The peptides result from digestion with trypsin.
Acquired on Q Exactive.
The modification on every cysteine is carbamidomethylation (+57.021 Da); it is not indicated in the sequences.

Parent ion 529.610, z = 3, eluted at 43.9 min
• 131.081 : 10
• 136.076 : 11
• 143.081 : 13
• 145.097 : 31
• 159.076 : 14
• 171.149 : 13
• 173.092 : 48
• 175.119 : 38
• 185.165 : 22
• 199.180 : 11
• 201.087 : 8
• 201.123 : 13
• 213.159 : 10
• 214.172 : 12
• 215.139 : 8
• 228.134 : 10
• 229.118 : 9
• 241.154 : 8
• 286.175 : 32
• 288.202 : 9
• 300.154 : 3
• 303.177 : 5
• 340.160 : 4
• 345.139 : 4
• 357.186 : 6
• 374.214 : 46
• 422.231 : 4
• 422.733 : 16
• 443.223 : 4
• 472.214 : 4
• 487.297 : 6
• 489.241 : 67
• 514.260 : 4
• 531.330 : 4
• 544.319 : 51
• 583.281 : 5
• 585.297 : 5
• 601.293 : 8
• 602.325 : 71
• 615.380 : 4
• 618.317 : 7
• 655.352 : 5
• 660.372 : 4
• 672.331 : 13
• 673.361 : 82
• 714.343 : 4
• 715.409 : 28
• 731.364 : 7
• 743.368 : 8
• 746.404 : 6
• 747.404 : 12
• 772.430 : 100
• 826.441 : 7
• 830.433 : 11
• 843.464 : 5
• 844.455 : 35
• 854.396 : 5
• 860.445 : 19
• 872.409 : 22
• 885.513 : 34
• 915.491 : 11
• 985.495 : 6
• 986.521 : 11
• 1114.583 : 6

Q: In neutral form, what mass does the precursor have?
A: The calculation (m/z − 1.00728) × 3 returns 1585.808 Da.

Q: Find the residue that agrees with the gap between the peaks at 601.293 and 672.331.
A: The interval measures 71.038 and matches alanine (A), residue mass 71.037.

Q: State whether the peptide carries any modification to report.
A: No, there is none to report.

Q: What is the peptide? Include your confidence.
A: ASADKQAAELIDQAR
Reliability: high, 99%
Next best: none in contention

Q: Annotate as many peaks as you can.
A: 175.119 -> y1, 374.214 -> y3, 489.241 -> y4, 602.325 -> y5, 715.409 -> y6, 844.455 -> y7, 422.733 -> y7++, 915.491 -> y8, 986.521 -> y9, 1114.583 -> y10, 159.076 -> b2, 345.139 -> b4, 601.293 -> b6, 672.331 -> b7, 743.368 -> b8, 872.409 -> b9, 985.495 -> b10, 357.186 -> y3-NH3, 472.214 -> y4-NH3, 585.297 -> y5-NH3, 826.441 -> y7-H2O, 583.281 -> b6-H2O, 854.396 -> b9-H2O, 131.081 -> a2, 143.081 -> int AA, 173.092 -> int AE-CO, 201.087 -> int AE, 201.123 -> int ID-CO, 229.118 -> int ID, 443.223 -> int ADKQ

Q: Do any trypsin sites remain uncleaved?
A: The chain stayed uncut after K5, which makes 1.

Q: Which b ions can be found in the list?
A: b2, b4, b6, b7, b8, b9 and b10.

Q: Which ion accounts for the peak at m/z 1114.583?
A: m/z 1114.583 corresponds to y10, i.e. the last 10 residues (QAAELIDQAR), charge 1+.